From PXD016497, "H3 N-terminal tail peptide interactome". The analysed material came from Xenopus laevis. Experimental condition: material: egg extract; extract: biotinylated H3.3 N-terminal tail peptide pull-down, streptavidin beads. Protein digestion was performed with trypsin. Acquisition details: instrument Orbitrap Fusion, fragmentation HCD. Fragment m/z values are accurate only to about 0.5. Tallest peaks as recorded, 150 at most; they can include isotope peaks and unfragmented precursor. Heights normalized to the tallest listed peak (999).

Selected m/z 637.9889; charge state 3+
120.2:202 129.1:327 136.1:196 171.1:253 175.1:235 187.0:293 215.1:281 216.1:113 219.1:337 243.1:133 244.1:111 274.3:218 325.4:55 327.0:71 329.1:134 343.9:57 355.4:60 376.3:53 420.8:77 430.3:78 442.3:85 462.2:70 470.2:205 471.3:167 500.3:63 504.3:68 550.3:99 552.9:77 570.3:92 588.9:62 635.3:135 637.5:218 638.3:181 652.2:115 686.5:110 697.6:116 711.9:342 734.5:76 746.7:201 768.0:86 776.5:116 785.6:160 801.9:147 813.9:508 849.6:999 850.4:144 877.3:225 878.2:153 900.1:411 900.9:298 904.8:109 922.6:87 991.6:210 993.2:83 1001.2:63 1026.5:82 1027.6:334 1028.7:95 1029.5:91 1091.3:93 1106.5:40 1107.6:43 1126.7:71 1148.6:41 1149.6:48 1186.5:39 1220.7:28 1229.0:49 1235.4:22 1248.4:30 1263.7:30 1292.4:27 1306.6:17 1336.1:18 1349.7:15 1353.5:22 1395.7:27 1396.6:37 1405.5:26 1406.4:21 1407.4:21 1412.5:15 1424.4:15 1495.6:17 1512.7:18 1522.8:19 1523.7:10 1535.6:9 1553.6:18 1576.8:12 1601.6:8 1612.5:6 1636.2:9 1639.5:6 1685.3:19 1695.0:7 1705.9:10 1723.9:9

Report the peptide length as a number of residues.
Number of residues: 15.

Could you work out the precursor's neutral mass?
Take the m/z, subtract 1.00728, multiply what remains by 3, and you get 1910.945 Da.

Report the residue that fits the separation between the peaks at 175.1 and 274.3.
The gap is 99.2, which matches valine (V), residue mass 99.1.

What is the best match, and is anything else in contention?
* LTAGFWQTWRDFEVR, probability 0.99

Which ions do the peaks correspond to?
120.2 = imm F | 175.1 = y1+ | 187.0 = a2+ | 215.1 = b2+ | 274.3 = y2+ | 462.2 = a5+ | 504.3 = y7++ | 550.3 = y4+ | 711.9 = y10++ | 746.7 = b12-H2O++ or b12-NH3++ | 776.5 = y11-H2O++ | 785.6 = y11++ | 813.9 = y12++ | 849.6 = y13++ | 900.1 = y14++

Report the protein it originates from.
Pre-mRNA-splicing factor SYF1 (xab2.L, A0JPH9), residues 690 to 704.

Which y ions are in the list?
y1, y2, y4, y7, y10, y11, y12, y13 and y14.

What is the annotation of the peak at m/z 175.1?
m/z 175.1, ion y1+, the last residue (R), charge 1+.